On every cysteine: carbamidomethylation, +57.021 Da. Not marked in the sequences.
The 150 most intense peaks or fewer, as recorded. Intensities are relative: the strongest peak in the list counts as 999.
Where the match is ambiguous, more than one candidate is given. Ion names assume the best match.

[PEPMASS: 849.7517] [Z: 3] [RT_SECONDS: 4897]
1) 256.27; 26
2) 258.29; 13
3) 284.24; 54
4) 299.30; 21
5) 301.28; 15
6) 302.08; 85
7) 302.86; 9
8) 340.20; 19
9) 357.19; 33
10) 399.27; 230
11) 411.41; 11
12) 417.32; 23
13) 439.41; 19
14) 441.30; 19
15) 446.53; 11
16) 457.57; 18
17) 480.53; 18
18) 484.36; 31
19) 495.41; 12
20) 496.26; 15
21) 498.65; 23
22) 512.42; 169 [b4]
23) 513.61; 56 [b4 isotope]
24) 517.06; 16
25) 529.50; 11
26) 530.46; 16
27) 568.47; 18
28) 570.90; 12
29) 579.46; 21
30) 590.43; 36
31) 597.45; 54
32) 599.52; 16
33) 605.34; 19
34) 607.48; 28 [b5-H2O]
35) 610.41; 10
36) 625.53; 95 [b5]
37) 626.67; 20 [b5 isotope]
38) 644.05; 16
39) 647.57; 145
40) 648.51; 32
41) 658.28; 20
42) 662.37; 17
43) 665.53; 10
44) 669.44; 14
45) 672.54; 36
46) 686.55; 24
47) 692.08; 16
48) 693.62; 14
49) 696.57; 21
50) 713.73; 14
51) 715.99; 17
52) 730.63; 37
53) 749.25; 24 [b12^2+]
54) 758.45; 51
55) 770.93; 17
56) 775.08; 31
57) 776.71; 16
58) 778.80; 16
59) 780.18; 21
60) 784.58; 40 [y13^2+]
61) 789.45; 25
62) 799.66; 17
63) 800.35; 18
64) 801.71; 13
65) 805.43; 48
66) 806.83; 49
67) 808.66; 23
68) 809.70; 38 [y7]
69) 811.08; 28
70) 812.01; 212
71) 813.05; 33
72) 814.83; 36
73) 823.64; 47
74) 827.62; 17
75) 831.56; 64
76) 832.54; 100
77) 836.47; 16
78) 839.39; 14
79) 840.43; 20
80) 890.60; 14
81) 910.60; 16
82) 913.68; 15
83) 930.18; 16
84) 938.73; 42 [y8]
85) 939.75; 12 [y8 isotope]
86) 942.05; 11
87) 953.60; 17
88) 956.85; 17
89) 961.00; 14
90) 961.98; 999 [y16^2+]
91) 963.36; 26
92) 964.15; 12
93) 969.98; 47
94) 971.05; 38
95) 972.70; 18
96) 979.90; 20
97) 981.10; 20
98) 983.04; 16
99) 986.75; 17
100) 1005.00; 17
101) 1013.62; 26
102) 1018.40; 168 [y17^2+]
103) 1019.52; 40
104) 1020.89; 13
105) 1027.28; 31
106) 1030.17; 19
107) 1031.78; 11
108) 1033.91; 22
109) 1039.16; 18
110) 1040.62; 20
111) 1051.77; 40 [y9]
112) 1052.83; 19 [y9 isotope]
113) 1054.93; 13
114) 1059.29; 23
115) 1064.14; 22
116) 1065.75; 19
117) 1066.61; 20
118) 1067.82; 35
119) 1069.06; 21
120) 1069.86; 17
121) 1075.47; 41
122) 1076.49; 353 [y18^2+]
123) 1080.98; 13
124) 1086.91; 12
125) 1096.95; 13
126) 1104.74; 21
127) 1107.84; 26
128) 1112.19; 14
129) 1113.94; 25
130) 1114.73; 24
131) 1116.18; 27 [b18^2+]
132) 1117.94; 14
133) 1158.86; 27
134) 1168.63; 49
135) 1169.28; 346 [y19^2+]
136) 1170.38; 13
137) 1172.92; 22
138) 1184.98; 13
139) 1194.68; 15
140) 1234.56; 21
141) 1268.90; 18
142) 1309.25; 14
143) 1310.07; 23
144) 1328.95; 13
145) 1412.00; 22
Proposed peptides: {"LPWDIPEQ[+0.9840]CREAIENSYQVAK": "75%", "LPWDIPEQCREAIENSYQVAK selected as M+1": "10%"}
Organism: Mus musculus | Measured neutral mass: 2546.233 Da

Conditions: The sample under study is from Mus musculus. Enzymatic digestion was performed using trypsin. Instrument of acquisition: LTQ Orbitrap Elite. MS2 resolution: low (0.5 m/z tolerance).